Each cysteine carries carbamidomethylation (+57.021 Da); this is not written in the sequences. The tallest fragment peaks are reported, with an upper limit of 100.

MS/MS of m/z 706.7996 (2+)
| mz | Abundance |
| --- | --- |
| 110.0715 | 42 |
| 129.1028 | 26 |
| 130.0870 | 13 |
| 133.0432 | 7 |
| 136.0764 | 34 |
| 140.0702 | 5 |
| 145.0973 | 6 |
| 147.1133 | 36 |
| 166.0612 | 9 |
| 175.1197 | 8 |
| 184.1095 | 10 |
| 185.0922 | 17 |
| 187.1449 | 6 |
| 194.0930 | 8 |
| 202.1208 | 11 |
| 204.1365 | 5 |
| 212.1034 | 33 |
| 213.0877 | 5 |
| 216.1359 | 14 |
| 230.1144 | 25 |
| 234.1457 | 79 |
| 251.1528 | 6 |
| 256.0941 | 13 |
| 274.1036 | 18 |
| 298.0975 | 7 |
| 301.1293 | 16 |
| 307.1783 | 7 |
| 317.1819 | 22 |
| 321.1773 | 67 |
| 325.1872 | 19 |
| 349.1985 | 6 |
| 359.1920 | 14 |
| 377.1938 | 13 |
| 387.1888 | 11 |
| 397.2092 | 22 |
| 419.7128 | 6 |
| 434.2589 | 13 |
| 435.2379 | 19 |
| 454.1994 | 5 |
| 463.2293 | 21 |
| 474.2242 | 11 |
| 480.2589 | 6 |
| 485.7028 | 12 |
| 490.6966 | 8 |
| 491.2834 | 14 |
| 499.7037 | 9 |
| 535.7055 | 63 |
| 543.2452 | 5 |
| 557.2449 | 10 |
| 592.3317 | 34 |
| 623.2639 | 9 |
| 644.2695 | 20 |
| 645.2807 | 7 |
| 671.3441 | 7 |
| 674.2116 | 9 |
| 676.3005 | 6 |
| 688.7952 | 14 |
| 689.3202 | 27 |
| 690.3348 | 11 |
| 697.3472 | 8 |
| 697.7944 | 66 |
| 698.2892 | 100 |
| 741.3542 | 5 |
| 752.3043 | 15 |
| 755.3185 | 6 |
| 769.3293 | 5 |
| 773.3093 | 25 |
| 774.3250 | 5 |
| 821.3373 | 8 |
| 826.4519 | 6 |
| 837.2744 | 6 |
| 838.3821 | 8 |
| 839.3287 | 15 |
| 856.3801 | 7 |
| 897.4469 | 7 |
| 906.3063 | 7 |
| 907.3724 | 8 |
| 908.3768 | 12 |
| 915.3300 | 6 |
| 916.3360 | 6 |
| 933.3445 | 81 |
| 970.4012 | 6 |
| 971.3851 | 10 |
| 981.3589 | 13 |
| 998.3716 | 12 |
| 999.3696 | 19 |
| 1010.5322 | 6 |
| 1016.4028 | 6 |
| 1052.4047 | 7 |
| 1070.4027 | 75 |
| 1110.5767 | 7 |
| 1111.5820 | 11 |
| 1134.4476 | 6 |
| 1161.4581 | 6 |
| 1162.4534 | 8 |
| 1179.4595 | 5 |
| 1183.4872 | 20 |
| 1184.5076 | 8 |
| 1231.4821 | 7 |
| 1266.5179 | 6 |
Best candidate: QTIHCESCYSK - 0.99
Modified residues: only the fixed ones; Elemental formula: C57H89N17O21S2; Calculated mass: 1411.5860 Da; Share of listed intensity explained: 61%; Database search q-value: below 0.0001; Stretches of unproven order: Q1-T2
Peak labels: 147.1133 = y1, 234.1457 = y2, 397.2092 = y3, 557.2449 = y4, 644.2695 = y5, 773.3093 = y6, 933.3445 = y7, 1070.4027 = y8, 535.7055 = y8++, 1183.4872 = y9, 230.1144 = b2, 480.2589 = b4, 769.3293 = b6, 1016.4028 = b8, 1179.4595 = b9, 129.1028 = y1-H2O, 130.0870 = y1-NH3, 216.1359 = y2-H2O, 915.3300 = y7-H2O, 1052.4047 = y8-H2O, 1266.5179 = y10-H2O, 212.1034 = b2-H2O, 213.0877 = b2-NH3, 325.1872 = b3-H2O, 463.2293 = b4-NH3, 623.2639 = b5-NH3, 752.3043 = b6-NH3, 839.3287 = b7-NH3, 998.3716 = b8-H2O, 999.3696 = b8-NH3, 499.7037 = b8-H2O++, 1161.4581 = b9-H2O, 202.1208 = a2, 697.7944 = parent-H2O++, 698.2892 = parent-NH3++, 251.1528 = internal IH, 298.0975 = internal HC, 110.0715 = H immonium, 133.0432 = C(cam) immonium, 136.0764 = Y immonium, 916.3360 = y7-H2O M+1, 1162.4534 = b9-H2O M+1

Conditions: The specimen is from Bos taurus. Conditions of this sample: strain: Holstein; material: rumen epithelium. Enzyme: trypsin. The instrument was Q Exactive HF, and the fragmentation method was HCD.